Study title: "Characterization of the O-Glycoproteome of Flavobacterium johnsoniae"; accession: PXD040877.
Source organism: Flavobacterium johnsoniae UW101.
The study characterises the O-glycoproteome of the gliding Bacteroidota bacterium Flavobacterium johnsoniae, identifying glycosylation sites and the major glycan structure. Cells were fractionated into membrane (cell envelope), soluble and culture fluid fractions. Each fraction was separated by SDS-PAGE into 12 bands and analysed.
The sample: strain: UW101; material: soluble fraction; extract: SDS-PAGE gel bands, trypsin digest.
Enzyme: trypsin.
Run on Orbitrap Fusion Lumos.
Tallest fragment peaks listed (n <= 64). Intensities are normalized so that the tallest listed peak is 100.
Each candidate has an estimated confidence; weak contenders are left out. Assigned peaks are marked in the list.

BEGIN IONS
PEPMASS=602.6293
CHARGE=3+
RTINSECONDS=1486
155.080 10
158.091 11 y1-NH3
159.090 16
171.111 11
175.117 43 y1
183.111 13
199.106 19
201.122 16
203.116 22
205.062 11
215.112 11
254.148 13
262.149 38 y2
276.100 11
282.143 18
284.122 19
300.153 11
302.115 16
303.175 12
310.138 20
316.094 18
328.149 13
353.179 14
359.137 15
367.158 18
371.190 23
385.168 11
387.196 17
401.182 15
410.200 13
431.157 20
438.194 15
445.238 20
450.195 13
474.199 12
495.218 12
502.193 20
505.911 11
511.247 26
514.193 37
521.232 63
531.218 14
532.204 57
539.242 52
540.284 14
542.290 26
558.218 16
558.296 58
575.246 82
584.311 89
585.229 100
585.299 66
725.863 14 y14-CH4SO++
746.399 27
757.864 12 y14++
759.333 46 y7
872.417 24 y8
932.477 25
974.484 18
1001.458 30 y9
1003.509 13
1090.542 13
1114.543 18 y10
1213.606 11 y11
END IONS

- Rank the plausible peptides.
  KYPGM[Oxidation]VIEIGSHTDSR
How sure: 99%